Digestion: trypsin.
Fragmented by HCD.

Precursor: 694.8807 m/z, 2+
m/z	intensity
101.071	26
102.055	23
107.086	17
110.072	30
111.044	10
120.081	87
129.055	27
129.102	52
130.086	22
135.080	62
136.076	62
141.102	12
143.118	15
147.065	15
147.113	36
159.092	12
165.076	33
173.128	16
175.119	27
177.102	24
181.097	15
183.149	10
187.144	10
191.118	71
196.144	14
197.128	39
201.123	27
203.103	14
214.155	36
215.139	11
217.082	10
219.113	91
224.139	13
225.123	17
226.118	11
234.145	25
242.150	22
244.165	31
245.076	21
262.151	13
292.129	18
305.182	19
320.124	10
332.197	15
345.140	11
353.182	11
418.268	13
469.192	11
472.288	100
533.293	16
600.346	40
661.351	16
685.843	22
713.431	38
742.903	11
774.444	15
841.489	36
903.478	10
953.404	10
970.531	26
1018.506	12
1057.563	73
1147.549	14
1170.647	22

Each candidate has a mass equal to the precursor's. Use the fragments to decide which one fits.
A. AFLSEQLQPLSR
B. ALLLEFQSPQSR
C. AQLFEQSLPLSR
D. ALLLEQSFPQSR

(A)
Matched b and y ion counts: 11 for A, 2 for B, 3 for C and 2 for D.

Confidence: very high, 99%
Assigned peaks: {"472.288": "y4+", "219.113": "b2+", "120.081": "imm. F", "1057.563": "y9+", "191.118": "a2+", "600.346": "y5+", "713.431": "y6+", "841.489": "y7+", "175.119": "y1+", "970.531": "y8+", "101.071": "imm. Q", "102.055": "imm. E", "1170.647": "y10+", "332.197": "b3+", "262.151": "y2+", "345.140": "int SEQ"}